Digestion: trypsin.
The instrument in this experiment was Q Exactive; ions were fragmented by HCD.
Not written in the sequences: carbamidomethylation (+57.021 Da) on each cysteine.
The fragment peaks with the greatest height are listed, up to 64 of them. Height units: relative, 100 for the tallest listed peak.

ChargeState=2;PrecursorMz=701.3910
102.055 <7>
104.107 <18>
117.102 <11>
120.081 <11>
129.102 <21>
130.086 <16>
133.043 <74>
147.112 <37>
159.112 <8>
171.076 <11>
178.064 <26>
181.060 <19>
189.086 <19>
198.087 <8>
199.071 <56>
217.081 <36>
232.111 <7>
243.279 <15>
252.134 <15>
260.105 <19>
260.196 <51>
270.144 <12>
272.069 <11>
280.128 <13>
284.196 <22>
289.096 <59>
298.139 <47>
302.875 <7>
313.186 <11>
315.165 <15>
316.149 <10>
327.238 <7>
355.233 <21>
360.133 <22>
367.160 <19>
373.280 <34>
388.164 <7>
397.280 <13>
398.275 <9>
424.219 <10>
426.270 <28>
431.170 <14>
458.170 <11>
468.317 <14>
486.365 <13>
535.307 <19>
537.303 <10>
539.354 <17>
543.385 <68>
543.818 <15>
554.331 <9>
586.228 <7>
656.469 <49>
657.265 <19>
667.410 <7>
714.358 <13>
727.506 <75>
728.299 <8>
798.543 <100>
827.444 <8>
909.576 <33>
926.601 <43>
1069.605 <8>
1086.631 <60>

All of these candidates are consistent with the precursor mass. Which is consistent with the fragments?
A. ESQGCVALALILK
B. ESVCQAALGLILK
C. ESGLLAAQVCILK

B
A count of matched b and y ions gives 5 for A, 13 for B and 4 for C.

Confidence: 0.99
Assignments:
a1 102.055
y1-H2O 129.102
y1-NH3 130.086
C(cam) immonium 133.043
y1 147.112
a2 189.086
b2-H2O 199.071
b2 217.081
internal VC-CO 232.111
internal VC 260.105
y2 260.196
internal LGL 284.196
internal CQ 289.096
b3-H2O 298.139
internal AALG 313.186
b3 316.149
internal ALGL 355.233
internal CQA 360.133
y3 373.280
internal VCQ 388.164
internal LGLI 397.280
internal CQAA 431.170
b4-H2O 458.170
y4 486.365
y10-NH3++ 535.307
y5 543.385
y10++ 543.818
b5-H2O 586.228
y6 656.469
b6-H2O 657.265
y7 727.506
b7-H2O 728.299
y8 798.543
y9-NH3 909.576
y9 926.601
y10-NH3 1069.605
y10 1086.631